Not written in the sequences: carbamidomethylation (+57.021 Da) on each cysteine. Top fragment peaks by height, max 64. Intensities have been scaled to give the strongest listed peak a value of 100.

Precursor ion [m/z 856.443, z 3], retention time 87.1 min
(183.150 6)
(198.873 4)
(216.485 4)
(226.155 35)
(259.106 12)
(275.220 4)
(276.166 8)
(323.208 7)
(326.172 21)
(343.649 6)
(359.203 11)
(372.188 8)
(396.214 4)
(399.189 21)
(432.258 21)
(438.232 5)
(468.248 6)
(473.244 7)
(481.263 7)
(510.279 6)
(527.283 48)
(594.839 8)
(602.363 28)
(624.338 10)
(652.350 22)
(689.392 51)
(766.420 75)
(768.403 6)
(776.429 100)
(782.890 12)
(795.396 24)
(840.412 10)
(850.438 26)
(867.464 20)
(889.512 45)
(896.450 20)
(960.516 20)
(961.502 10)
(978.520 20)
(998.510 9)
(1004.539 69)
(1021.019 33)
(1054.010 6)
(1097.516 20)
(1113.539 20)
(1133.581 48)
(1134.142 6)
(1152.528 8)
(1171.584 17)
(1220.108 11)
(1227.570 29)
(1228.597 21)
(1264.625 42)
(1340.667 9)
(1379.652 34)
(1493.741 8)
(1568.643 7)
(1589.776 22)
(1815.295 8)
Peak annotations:
y2: 276.166
y4: 432.258
y6: 602.363
y7: 689.392
y8: 776.429
y9: 889.512
y10: 1004.539
y11: 1133.581
y12: 1264.625
y13: 1379.652
y15: 1589.776
y15^2: 795.396
y19^2: 1021.019
y22^2: 1171.584
y23^2: 1220.108
b2: 226.155
b5: 527.283
b6: 624.338
b9: 978.520
b11^2: 594.839
b12^2: 652.350
b16^2: 896.450
b4-H2O: 438.232
b9-H2O: 960.516
b9-NH3: 961.502
parent-H2O^3: 850.438
PPK internal: 323.208
PLD internal: 326.172
PTEA internal: 399.189
Best match: KPTEAPPKEPLDMEDLSSGLGVTR
Confidence in the match: very high
PTMs: none | Elemental formula: C110H183N29O39S | Calculated monoisotopic mass: 2566.2949 Da | Share of listed intensity explained: 70% | Backbone bonds with an ion: 15 of 23 | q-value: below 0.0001 | Protein match: Isoform Short of H-2 class II histocompatibility antigen gamma chain (Cd74, P04441-2) | Protein's organism: Mus musculus

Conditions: Sample organism: Mus musculus. The proteins were cleaved with trypsin. Fragmentation was carried out by HCD, with Q Exactive as the instrument.